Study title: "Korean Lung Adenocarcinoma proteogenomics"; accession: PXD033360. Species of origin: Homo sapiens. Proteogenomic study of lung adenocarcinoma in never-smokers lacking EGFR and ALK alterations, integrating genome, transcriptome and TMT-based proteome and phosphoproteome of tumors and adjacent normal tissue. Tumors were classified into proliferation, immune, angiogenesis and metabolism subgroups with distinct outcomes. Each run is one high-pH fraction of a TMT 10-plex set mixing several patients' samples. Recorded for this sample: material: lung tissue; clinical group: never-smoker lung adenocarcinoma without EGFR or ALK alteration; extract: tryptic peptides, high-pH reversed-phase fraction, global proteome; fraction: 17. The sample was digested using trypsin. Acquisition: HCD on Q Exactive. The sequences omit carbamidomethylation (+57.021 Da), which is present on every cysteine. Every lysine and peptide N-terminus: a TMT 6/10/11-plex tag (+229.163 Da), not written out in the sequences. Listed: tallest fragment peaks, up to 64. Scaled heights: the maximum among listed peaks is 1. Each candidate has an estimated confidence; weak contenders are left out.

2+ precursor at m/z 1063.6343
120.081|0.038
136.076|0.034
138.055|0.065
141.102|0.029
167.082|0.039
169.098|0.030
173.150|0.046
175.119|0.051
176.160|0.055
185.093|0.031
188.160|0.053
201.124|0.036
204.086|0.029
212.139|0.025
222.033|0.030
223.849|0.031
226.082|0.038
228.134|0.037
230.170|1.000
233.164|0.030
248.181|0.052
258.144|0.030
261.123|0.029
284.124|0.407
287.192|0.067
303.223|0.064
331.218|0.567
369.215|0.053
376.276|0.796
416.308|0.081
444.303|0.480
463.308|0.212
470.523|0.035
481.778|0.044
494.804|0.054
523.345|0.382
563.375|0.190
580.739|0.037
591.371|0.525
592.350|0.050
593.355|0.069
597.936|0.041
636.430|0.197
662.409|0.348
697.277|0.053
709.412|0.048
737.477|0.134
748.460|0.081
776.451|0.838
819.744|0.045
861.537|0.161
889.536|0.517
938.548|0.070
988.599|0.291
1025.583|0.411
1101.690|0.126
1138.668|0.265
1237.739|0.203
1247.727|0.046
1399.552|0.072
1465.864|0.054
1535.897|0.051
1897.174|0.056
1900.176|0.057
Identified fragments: y1 +K = 376.276, y2 +F = 523.345, y3 +L = 636.430, y4 +T = 737.477, y7 +GGS = 938.548, y8 +S = 1025.583, y9 +L = 1138.668, y10 +V = 1237.739, y13 +ANI = 1535.897, b1 +T = 331.218, b2 +L = 444.303, b3 +F = 591.371, b4 +A = 662.409, b5 +N = 776.451, b6 +I = 889.536, b7 +V = 988.599, b8 +L = 1101.690, a1 = 303.223, a2 = 416.308, a3 = 563.375, a5 = 748.460, a6 = 861.537, int. LS = 201.124, int. NI = 228.134, int. LSG = 258.144, Imm-F = 120.081, whole tag = 230.170
Best candidate: TLFANIVLSGGSTLFK
Posterior probability: 0.99
Modified residues: only the fixed ones
Theoretical neutral mass: 2125.2553 Da
Intensity explained: 78%
Bonds covered: 13 of 15
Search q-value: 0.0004
Source protein: Beta-centractin (ACTR1B, P42025)
Taxon: Homo sapiens